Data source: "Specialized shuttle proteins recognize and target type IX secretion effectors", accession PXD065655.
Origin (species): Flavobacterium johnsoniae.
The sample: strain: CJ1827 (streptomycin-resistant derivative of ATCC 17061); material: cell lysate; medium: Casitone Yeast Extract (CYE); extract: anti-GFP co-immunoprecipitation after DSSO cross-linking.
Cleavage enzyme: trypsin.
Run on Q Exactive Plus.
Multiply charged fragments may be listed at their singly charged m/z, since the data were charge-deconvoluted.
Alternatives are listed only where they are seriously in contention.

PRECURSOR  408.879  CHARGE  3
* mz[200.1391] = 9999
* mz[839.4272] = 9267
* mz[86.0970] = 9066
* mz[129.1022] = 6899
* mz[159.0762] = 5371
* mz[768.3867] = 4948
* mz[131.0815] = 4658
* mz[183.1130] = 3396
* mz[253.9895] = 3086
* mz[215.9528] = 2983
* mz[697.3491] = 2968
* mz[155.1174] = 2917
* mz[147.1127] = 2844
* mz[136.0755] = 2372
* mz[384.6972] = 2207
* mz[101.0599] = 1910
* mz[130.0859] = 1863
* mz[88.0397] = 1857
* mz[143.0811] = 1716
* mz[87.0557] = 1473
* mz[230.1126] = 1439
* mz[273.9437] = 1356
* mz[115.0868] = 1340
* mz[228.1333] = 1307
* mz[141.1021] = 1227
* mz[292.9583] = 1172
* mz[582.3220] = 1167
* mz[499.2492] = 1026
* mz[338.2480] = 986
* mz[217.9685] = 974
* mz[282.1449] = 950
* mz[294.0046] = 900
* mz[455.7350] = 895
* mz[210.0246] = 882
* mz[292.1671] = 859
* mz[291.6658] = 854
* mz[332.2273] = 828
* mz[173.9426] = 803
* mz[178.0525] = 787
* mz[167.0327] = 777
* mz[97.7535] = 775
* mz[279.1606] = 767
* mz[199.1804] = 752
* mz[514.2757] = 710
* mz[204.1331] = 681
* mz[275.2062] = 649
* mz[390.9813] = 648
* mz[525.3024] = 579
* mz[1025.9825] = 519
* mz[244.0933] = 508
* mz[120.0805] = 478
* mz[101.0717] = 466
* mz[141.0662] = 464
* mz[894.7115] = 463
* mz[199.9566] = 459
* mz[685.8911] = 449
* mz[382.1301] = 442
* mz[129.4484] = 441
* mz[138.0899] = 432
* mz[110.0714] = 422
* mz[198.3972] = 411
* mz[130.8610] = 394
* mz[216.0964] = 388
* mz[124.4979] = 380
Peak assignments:
y_1 +K	147.11
y_2 +K[Carbamidomethyl]	332.23
y_4 +SY	582.32
y_4^2+	291.67
y_5 +D	697.35
y_6 +A	768.39
y_6^2+	384.70
y_7 +A	839.43
y_8^2+ +A	455.74
y_9^2+ +S	499.25
b_2 +NL	228.13
y_1-H2O	129.10
y_1-NH3	130.09
a_1	87.06
a_2	200.14
internal AA-CO	115.09
internal SA-CO	131.08
internal SA-H2O	141.07
internal AA	143.08
internal SA	159.08
internal SAA	230.11
L/I immonium	86.10
D immonium	88.04
Y immonium	136.08
Candidate peptides:
* NLSAAADSYK[Carbamidomethyl]K	45%
* NLSAAAD[Carbamidomethyl]SYKK	30%
These differ only in where the modification sits.
Precursor neutral mass: 1223.615 Da